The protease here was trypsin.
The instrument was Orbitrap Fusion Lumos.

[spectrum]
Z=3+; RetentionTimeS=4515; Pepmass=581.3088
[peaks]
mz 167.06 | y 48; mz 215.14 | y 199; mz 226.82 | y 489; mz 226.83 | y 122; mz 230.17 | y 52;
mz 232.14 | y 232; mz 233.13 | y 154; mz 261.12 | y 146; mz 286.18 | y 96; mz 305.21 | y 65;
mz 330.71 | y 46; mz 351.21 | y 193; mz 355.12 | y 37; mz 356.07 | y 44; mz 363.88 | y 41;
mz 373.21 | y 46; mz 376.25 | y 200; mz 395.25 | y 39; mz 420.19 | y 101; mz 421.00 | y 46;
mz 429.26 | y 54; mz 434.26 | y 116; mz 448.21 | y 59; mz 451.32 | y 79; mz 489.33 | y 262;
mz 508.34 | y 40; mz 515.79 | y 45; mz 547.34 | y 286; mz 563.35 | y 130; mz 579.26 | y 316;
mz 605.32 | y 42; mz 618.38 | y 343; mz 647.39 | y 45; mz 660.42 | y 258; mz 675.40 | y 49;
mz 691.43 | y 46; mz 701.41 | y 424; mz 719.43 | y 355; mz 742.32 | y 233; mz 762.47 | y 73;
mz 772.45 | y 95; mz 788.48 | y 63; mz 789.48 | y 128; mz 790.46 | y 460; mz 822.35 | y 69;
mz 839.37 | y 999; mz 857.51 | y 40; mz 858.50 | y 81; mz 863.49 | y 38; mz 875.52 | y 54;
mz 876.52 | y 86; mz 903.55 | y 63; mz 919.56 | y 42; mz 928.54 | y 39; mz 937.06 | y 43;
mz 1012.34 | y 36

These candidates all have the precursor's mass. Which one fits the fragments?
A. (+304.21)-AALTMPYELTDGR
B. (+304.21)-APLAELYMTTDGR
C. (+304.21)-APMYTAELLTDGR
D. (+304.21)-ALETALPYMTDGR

(D)
Tally of matched b and y ions: 3 for A, 3 for B, 3 for C and 12 for D.

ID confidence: confident, 99%
Peak labels:
- y7, 839.37
- b5, 790.46
- b4-H2O, 701.41
- b4, 719.43
- b3, 618.38
- y5, 579.26
- b2, 489.33
- y6, 742.32
- y2, 232.14
- b1, 376.25
- int(PY-CO), 233.13
- int(PY), 261.12
- y7^2, 420.19
- int(TAL), 286.18
- b5-H2O, 772.45
- a5, 762.47
- y7-NH3, 822.35
- intact tag, 305.21
- b6, 903.55
- y4, 448.21
- a4, 691.43